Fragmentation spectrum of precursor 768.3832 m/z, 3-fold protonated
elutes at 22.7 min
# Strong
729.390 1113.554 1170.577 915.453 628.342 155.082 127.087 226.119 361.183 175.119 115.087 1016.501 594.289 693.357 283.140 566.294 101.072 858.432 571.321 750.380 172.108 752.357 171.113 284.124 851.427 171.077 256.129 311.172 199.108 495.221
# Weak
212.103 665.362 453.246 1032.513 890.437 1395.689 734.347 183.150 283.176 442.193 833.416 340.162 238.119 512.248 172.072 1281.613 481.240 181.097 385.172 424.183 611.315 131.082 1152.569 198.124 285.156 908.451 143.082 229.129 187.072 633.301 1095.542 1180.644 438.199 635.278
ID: TGPP[Oxidation]GP[Oxidation]GGVVGPQGPTGETGPIGER
Chance of being right: 55%
Close rivals: TGP[Oxidation]P[Oxidation]GPGGVVGPQGPTGETGPIGER - 15%
The site of the modification is ambiguous.
Labelled peaks, taking the likeliest candidate: 729.390 = y7 | 1113.554 = y11 | 1170.577 = y12 | 915.453 = y9 | 628.342 = y6 | 155.082 = int. GP | 127.087 = int. GP-CO | 226.119 = int. PQ | 361.183 = y3 | 175.119 = y1 | 1016.501 = y10 | 283.140 = int. GPQ | 101.072 = Q immonium | 858.432 = y8 | 571.321 = y5 | 752.357 = b9 | 171.113 = int. IG | 284.124 = int. P[Oxidation]GP[Oxidation] | 851.427 = b10 | 171.077 = int. P[Oxidation]G | 256.129 = b3 | 199.108 = int. PT | 495.221 = int. PP[Oxidation]GP[Oxidation]GG | 890.437 = b11-H2O | 1395.689 = y14 | 734.347 = b9-H2O | 833.416 = b10-H2O | 340.162 = int. GPQG | 238.119 = b3-H2O | 1281.613 = y13-NH3 | 481.240 = int. PQGPT | 181.097 = y3++ | 385.172 = int. PTGE | 611.315 = y6-NH3 | 131.082 = a2 | 1152.569 = y12-H2O | 198.124 = int. PQ-CO | 908.451 = b11 | 143.082 = int. P[Oxidation]G-CO | 187.072 = int. GE | 1095.542 = y11-H2O | 438.199 = int. PP[Oxidation]GP[Oxidation]G | 635.278 = b8-H2O

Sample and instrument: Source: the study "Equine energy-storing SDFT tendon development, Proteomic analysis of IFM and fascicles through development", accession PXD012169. Sample species: Equus caballus. Experimental condition: material: superficial digital flexor tendon fascicles; time: 1-2 years. For digestion, trypsin was used. The peptides were measured on Q Exactive.